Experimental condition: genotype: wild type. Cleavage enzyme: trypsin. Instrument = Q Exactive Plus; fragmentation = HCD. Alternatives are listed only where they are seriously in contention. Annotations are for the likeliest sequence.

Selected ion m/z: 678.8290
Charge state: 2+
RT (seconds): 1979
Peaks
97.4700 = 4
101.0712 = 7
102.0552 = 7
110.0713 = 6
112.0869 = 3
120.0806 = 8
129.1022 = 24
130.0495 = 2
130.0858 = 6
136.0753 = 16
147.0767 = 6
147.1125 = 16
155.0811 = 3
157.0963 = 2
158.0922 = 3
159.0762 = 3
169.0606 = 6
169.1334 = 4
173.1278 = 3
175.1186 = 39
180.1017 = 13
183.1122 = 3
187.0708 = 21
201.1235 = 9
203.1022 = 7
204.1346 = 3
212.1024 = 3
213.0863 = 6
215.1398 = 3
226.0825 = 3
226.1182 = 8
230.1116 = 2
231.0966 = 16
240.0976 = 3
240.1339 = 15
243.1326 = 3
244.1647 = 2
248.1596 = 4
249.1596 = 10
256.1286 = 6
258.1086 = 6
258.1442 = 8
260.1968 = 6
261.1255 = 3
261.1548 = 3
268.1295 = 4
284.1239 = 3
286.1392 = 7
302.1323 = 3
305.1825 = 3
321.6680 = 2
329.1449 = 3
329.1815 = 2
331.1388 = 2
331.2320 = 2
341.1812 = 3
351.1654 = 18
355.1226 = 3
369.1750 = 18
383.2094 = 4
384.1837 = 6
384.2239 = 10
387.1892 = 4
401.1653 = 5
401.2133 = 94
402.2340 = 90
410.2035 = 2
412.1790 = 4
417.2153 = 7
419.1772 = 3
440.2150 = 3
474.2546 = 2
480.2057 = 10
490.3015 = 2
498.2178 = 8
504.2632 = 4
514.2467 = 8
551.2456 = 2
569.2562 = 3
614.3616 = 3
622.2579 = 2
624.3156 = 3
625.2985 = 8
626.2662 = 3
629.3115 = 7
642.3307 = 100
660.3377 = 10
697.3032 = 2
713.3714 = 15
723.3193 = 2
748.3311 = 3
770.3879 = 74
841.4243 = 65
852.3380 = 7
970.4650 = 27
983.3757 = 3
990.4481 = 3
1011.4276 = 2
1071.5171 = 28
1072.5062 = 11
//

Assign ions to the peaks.
y1+ 175.1186
y4+ 417.2153
y6+ 642.3307
y7+ 713.3714
y8+ 770.3879
y9+ 841.4243
y10+ 970.4650
y11+ 1071.5171
b2+ 187.0708
b3+ 286.1392
b4+ 387.1892
y1-NH3+ 158.0922
y6-NH3+ 625.2985
b2-H2O+ 169.0606
b3-H2O+ 268.1295
b4-H2O+ 369.1750
b5-H2O+ 498.2178
b6-H2O+ 569.2562
a1+ 102.0552
a2+ 159.0762
a3+ 258.1442
internal-GV-CO 129.1022
internal-GV 157.0963
internal-VT-CO 173.1278
internal-VT-H2O 183.1122
internal-VT 201.1235
internal-TE-CO 203.1022
internal-TE-H2O 213.0863
internal-PQ 226.1182
internal-TE 231.0966
internal-EAG-H2O 240.0976
internal-EAG 258.1086
internal-TEA-H2O 284.1239
internal-TEA 302.1323
internal-EAGA 329.1449
Imm-Q 101.0712
Imm-R-NH3 112.0869

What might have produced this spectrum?
EGVTEAGAPQGGQR
Probability: 0.99
Alternative assignments: -